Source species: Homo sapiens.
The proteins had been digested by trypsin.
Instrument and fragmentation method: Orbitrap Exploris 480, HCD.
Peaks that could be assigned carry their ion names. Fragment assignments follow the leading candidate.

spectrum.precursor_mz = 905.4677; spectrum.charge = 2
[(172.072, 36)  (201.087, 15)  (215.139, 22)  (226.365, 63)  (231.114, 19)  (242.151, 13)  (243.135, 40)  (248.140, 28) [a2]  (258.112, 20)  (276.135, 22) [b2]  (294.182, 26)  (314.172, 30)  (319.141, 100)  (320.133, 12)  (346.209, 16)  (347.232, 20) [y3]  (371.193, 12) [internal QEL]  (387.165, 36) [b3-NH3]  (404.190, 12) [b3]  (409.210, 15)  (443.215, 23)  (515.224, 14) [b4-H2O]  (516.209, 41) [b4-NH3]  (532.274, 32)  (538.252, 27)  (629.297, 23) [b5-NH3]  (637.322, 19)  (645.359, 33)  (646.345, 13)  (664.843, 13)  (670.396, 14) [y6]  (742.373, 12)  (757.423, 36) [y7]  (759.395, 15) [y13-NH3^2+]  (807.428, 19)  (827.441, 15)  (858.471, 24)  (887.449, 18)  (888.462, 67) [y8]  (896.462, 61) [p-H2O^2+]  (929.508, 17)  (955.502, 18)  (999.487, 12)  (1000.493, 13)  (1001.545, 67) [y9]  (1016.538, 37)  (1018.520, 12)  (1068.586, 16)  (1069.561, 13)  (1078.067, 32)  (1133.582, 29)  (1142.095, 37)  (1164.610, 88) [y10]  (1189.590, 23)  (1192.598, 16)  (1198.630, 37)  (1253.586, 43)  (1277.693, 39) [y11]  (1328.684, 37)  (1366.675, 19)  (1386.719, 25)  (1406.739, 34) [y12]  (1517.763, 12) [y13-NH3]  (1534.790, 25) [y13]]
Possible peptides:
1) QFQELYLMSHSVSLK | 99%
Mods: none | Calculated monoisotopic mass: 1808.9131 Da | Error: +4.3 ppm | Share of listed intensity explained: 38% | Protein match: Protein FAM83G (FAM83G, A6ND36) | Location: 299-313 | Organism: Homo sapiens | Precursor neutral mass: 1808.921 Da | Stretches of unproven order: Q1-F2, H10-V12, S13-K15
Another precursor seems to contribute: LEAELGNM[Oxidation]QGLVEDFK (2+), giving b2 243.135, y2 294.182, b3 314.172, y3 409.210, b4 443.215, y4 538.252, y5 637.322, y7 807.428, y11 1253.586, y12 1366.675